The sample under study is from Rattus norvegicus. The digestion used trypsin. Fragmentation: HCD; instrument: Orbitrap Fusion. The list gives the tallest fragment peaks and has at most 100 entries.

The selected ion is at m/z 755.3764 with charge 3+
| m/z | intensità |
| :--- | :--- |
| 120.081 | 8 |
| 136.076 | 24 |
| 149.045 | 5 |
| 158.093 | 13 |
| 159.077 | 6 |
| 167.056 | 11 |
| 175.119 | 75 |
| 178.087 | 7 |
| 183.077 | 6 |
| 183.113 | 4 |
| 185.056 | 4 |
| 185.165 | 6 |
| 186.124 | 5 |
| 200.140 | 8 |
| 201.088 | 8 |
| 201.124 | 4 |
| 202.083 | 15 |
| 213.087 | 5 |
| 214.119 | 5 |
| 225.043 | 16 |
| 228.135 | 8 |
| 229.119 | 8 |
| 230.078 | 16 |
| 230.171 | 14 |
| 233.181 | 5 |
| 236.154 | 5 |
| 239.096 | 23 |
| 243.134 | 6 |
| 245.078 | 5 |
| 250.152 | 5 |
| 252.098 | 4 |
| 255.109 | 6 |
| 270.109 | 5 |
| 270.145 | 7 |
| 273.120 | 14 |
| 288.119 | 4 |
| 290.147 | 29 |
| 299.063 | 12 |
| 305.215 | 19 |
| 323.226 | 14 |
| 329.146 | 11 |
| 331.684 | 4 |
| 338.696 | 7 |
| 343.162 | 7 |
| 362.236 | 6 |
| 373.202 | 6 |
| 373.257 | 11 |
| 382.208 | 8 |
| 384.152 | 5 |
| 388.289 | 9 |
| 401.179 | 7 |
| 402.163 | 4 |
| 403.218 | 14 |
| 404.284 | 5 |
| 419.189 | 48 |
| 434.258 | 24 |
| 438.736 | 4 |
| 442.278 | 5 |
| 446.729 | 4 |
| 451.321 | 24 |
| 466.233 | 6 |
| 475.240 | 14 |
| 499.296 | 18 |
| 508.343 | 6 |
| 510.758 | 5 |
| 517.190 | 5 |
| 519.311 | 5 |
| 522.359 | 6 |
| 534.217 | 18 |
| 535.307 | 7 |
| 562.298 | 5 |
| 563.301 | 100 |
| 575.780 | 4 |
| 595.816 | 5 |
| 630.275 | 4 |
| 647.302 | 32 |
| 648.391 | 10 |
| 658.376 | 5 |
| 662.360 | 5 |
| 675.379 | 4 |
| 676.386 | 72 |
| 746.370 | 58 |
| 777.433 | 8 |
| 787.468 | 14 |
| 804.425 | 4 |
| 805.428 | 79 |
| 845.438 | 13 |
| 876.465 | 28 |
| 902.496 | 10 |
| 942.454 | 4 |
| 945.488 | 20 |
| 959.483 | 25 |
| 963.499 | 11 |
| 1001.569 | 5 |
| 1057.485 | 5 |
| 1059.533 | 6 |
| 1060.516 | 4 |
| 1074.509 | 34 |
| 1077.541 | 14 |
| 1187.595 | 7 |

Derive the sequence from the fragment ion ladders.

Precursor m/z 755.3764 at 3+ works out to 2263.107 Da neutral mass.

y series, C-terminal residue first, counted from water plus a proton (19.018):
y1 175.119: +156.101 = R
y2 290.147: +115.028 = D
y3 419.189: +129.042 = E
y4 534.217: +115.028 = D
y5 647.302: +113.085 = L/I
y6 746.370: +99.068 = V
y7 845.438: +99.068 = V
y8 959.483: +114.045 = N
y9 1074.509: +115.026 = D
y10 1187.595: +113.086 = L/I
MH+ - last y ion: 1076.52 = a stretch of undetermined residues

b ladder, starting at 1.007 for a proton, read from the N-terminus:
b1 434.258: +433.251 = E with the terminal +304.21
b2 563.301: +129.043 = E
b3 676.386: +113.085 = L/I
b4 805.428: +129.042 = E
b5 876.465: +71.037 = A
b6 963.499: +87.034 = S
b7 1077.541: +114.042 = N

The matched peptide is [TMTpro]-EEIEASNIDNVVLDEDR, calculated mass 2263.114 Da. The mass differences alone cannot distinguish L from I.

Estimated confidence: strong
What each peak is: b2+ = 563.301, b4+ = 805.428, y1+ = 175.119, b3+ = 676.386, y6+ = 746.370, y3+ = 419.189, y9+ = 1074.509, y5+ = 647.302, y2+ = 290.147, b5+ = 876.465, y8+ = 959.483, b1+ = 434.258, b6-H2O+ = 945.488, intact tag = 305.215, y4+ = 534.217, int DN = 230.078, int SN = 202.083, b7+ = 1077.541, y2-NH3+ = 273.120, y1-NH3+ = 158.093, y7+ = 845.438, b6+ = 963.499, int DNV = 329.146, a3+ = 648.391, a4+ = 777.433, int EA = 201.088, int ID = 229.119, int NI-CO = 200.140, int NI = 228.135, a2+ = 535.307, y3-H2O+ = 401.179, y10+ = 1187.595, int NID = 343.162, int EA-H2O = 183.077, int EI = 243.134, int AS = 159.077, b7-H2O+ = 1059.533, y4-NH3+ = 517.190, int NV-CO = 186.124, y9-NH3+ = 1057.485, int DE = 245.078, int EAS-H2O = 270.109, int NV = 214.119, b3-H2O+ = 658.376, y8-NH3+ = 942.454, int ID-CO = 201.124, y5-NH3+ = 630.275, b7-NH3+ = 1060.516, int EAS = 288.119, y3-NH3+ = 402.163